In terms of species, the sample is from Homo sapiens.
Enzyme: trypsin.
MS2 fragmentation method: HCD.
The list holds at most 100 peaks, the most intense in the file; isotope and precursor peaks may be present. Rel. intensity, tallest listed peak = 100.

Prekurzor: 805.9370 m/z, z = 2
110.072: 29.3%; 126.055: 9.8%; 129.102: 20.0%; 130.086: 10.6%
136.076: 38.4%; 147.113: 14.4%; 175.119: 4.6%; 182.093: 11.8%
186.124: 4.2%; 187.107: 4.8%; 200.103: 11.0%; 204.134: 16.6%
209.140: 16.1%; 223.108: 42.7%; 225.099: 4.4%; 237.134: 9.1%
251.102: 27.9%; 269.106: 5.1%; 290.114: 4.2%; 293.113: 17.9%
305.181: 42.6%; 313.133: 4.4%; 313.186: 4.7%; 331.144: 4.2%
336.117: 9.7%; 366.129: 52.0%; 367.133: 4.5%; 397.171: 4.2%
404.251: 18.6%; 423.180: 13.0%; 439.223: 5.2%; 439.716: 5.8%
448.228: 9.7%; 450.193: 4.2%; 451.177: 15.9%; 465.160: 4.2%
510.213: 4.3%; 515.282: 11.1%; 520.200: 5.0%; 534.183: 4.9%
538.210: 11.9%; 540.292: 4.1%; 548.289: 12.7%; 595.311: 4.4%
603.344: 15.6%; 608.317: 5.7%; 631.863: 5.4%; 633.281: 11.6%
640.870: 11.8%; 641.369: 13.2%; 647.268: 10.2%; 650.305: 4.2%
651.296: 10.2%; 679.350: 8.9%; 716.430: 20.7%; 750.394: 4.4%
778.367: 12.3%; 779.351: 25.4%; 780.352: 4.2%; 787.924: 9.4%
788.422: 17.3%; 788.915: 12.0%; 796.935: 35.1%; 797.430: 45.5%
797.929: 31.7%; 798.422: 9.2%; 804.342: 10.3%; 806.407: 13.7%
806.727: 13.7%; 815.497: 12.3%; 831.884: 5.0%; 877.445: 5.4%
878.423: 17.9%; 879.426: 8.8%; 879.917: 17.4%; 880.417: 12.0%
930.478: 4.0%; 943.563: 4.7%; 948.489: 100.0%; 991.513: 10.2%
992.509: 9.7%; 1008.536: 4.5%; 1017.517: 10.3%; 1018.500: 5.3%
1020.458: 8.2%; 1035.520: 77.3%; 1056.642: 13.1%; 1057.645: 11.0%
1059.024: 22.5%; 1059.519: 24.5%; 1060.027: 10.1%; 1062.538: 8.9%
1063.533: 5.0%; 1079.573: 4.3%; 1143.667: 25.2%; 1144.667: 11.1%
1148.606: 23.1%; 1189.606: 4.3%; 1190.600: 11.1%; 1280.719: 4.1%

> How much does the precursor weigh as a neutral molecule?
It comes to 1609.859 Da, via (m/z − 1.00728) × 2.

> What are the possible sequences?
QAMHSLQVLAQVTGK
Confidence: near certain

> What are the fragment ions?
110.072 (imm(H)) | 129.102 (y1-H2O) | 130.086 (y1-NH3) | 147.113 (y1) | 182.093 (b2-H2O) | 186.124 (y2-H2O) | 187.107 (y2-NH3) | 200.103 (b2) | 204.134 (y2) | 225.099 (internal-HS) | 269.106 (internal-MH) | 305.181 (y3) | 313.133 (b3-H2O) | 313.186 (internal-LAQ) | 331.144 (b3) | 404.251 (y4) | 439.223 (b8-H2O^2) | 439.716 (b8-NH3^2) | 448.228 (b8^2) | 450.193 (b4-H2O) | 451.177 (b4-NH3) | 515.282 (y5-NH3) | 538.210 (b5-NH3) | 540.292 (b10^2) | 595.311 (b11-H2O^2) | 603.344 (y6) | 631.863 (y12-H2O^2) | 640.870 (y12^2) | 641.369 (y12^2 M+1) | 650.305 (b6-H2O) | 651.296 (b6-NH3) | 716.430 (y7) | 778.367 (b7-H2O) | 779.351 (b7-NH3) | 780.352 (b7-NH3 M+1) | 796.935 (precursor-H2O^2) | 797.430 (precursor-NH3^2) | 797.929 (precursor-NH3^2 M+1) | 815.497 (y8) | 877.445 (b8-H2O) | 878.423 (b8-NH3) | 879.426 (b8-NH3 M+1) | 943.563 (y9) | 991.513 (b9-NH3) | 992.509 (b9-NH3 M+1) | 1008.536 (b9) | 1056.642 (y10) | 1057.645 (y10 M+1) | 1062.538 (b10-NH3) | 1063.533 (b10-NH3 M+1) | 1079.573 (b10) | 1143.667 (y11) | 1144.667 (y11 M+1) | 1189.606 (b11-H2O) | 1190.600 (b11-NH3) | 1280.719 (y12)

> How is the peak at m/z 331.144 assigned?
Ion: b3. m/z: 331.144. Corresponds to the first 3 residues (QAM), charge 1+.